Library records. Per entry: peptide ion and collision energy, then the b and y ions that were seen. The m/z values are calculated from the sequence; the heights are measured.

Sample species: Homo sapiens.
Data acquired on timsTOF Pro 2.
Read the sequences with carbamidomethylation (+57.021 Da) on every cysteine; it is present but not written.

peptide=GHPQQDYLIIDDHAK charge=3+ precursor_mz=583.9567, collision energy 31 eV
```text
    (332.146,9999) (b6^2)
    (470.236,9765) (y4)
    (778.391,8778) (y13^2)
    (585.263,8432) (y5)
    (663.285,8256) (b6)
    (355.209,7904) (y3)
    (583.304,7558) (b10^2)
    (698.331,7441) (b12^2)
    (698.347,6860) (y6)
    (924.515,6801) (y8)
    (811.431,5292) (y7)
    (1330.664,4941) (y11)
    (826.348,4826) (b7)
    (939.432,1976) (b8)
```

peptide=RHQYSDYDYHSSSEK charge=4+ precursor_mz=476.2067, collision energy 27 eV
```text
    (476.704,9999) (y8^2)
    (659.265,7387) (y11^2)
    (558.236,6640) (y9^2)
    (787.348,6640) (b6)
    (585.289,6015) (b4)
    (952.401,5600) (y8)
    (726.800,5561) (b11^2)
    (672.321,5063) (b5)
    (533.223,4980) (b8^2)
    (363.187,4772) (y3)
    (537.251,4689) (y5)
    (770.316,4606) (b12^2)
    (1065.438,4565) (b8)
    (294.167,4108) (b2)
    (422.226,3984) (b3)
    (419.190,3361) (y7^2)
    (950.411,3154) (b7)
    (674.310,3071) (y6)
    (450.219,2863) (y4)
    (837.374,2241) (y7)
    (394.178,1743) (b6^2)
```

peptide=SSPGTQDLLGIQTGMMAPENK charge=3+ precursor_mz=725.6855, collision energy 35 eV
```text
    (261.156,9999) (y2)
    (1106.497,7865) (y10)
    (877.391,7475) (y8)
    (689.329,7426) (y6)
    (558.288,7231) (y5)
    (487.251,7182) (y4)
    (673.279,6747) (b7)
    (786.363,6552) (b8)
    (553.752,6454) (y10^2)
    (923.956,6357) (y17^2)
    (820.369,6215) (y7)
    (978.438,5000) (y9)
    (1069.552,4370) (b11)
    (899.447,3591) (b9)
    (610.294,3154) (y11^2)
    (956.468,3059) (b10)
```

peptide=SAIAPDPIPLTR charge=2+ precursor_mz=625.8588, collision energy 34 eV
```text
    (908.520,9999) (y8)
    (343.198,8759) (b4)
    (696.440,6127) (y6)
    (272.160,5976) (b3)
    (486.303,5527) (y4)
    (979.557,4587) (y9)
    (555.277,4511) (b6)
    (599.388,3271) (y5)
    (811.467,2744) (y7)
    (765.414,376) (b8)
```

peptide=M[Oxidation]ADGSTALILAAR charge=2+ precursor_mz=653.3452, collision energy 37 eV
```text
    (828.530,9999) (y8)
    (972.584,8900) (y10)
    (317.193,8710) (y3)
    (246.156,6552) (y2)
    (579.208,6440) (b6)
    (219.080,5834) (b2)
    (727.482,5795) (y7)
    (656.445,5380) (y6)
    (543.361,4621) (y5)
    (915.562,4621) (y9)
    (763.329,4506) (b8)
    (1158.648,4431) (y12)
    (334.107,4243) (b3)
    (391.128,3789) (b4)
    (1087.611,3789) (y11)
    (430.277,3408) (y4)
    (650.245,2954) (b7)
    (876.413,417) (b9)
```

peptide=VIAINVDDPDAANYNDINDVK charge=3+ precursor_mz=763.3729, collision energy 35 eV
```text
    (725.419,9999) (b7)
    (724.836,8324) (y13^2)
    (475.251,7424) (y4)
    (588.335,5930) (y5)
    (817.405,5628) (y7)
    (703.362,5331) (y6)
```

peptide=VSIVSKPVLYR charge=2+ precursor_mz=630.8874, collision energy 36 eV
```text
    (647.388,9999) (y5)
    (399.260,4843) (b4)
    (961.583,4087) (y8)
    (775.482,3867) (y6)
    (862.515,3647) (y7)
    (614.387,3584) (b6)
```

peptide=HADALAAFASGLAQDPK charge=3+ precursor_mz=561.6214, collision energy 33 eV
```text
    (579.289,9999) (b6)
    (650.326,6742) (b7)
    (508.251,4711) (b5)
    (290.148,3291) (b6^2)
    (558.288,3242) (y5)
    (325.666,2922) (b7^2)
    (487.251,2922) (y4)
    (728.394,2876) (y7)
    (324.130,2827) (b3)
    (244.166,2605) (y2)
    (797.394,2380) (b8)
    (395.167,1997) (b4)
    (886.463,1756) (y9)
    (815.426,1725) (y8)
    (1033.531,1693) (y10)
    (1012.485,1677) (b11)
    (868.431,1661) (b9)
    (671.372,862) (y6)
```

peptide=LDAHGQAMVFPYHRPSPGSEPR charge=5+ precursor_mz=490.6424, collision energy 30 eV
```text
    (690.344,9999) (y12^2)
    (826.405,9408) (y8)
    (272.172,8847) (y2)
    (641.818,7006) (y11^2)
    (321.664,6908) (y6^2)
    (560.286,6908) (y10^2)
    (642.321,6611) (y6)
    (763.879,6381) (y13^2)
    (729.353,5590) (y7)
    (488.246,4704) (y4)
    (813.413,4309) (y14^2)
    (693.331,4045) (b7)
    (545.268,3881) (y5)
    (494.236,3454) (b5)
    (273.138,3388) (y5^2)
    (622.294,3191) (b6)
    (978.481,3093) (y17^2)
    (812.396,3059) (b14^2)
    (923.440,2895) (b9)
    (981.476,2697) (b18^2)
    (824.372,2566) (b8)
```

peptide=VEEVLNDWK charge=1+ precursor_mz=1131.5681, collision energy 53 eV
```text
    (985.463,9999) (b8)
    (562.262,8481) (y4)
    (358.161,7660) (b3)
    (774.414,7485) (y6)
    (799.383,6430) (b7)
    (684.356,5790) (b6)
    (448.219,5615) (y3)
    (675.346,4853) (y5)
    (457.229,4328) (b4)
    (903.457,4035) (y7)
```